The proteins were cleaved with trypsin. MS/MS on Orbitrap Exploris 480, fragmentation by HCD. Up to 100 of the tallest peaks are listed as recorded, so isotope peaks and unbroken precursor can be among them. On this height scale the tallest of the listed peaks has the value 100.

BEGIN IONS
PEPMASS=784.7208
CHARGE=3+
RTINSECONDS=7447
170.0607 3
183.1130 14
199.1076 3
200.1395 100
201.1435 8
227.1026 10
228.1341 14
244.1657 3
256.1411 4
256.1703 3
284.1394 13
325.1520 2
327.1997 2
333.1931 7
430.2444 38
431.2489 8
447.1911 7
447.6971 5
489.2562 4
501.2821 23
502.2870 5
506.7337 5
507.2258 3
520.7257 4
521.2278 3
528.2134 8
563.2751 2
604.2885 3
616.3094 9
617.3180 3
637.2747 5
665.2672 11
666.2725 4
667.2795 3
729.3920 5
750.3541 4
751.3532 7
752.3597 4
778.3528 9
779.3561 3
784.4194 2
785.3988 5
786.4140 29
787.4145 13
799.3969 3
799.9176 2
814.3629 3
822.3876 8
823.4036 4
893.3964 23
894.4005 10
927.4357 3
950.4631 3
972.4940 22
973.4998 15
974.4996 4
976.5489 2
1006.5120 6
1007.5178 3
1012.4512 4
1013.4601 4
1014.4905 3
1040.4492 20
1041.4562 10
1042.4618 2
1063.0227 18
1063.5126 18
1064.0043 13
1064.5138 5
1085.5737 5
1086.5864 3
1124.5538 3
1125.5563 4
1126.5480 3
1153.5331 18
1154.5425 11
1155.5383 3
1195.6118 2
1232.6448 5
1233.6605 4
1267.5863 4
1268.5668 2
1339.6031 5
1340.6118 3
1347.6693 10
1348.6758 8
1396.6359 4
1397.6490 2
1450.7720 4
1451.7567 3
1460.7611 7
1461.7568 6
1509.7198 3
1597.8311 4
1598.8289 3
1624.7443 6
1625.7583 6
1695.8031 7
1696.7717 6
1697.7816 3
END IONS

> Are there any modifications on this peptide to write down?
None to report.

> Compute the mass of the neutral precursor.
Result 2351.141 Da; calc: (m/z − 1.00728) × 3.

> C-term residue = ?
K, lysine.

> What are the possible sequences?
1. NIPEWDHLDFIWGLDAPWK, probability 99%

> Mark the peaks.
- 333.1931: y2
- 430.2444: y3
- 501.2821: y4
- 616.3094: y5
- 729.3920: y6
- 786.4140: y7
- 972.4940: y8
- 1085.5737: y9
- 1232.6448: y10
- 1347.6693: y11
- 1460.7611: y12
- 1597.8311: y13
- 1014.4905: y16²⁺
- 1063.0227: y17²⁺
- 228.1341: b2
- 1267.5863: b10
- 1695.8031: y14-NH3
- 200.1395: a2
- 199.1076: internal PE-CO
- 227.1026: internal PE
- 284.1394: internal PW
- 665.2672: internal PEWDH
- 778.3528: internal PEWDHL
- 201.1435: a2+i
- 431.2489: y3+i
- 502.2870: y4+i
- 617.3180: y5+i
- 666.2725: internal PEWDH+i
- 667.2795: internal PEWDH+2i
- 779.3561: internal PEWDHL+i
- 787.4145: y7+i
- 973.4998: y8+i
- 974.4996: y8+2i
- 1086.5864: y9+i
- 1348.6758: y11+i
- 1461.7568: y12+i
- 1598.8289: y13+i

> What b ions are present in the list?
b2 and b10.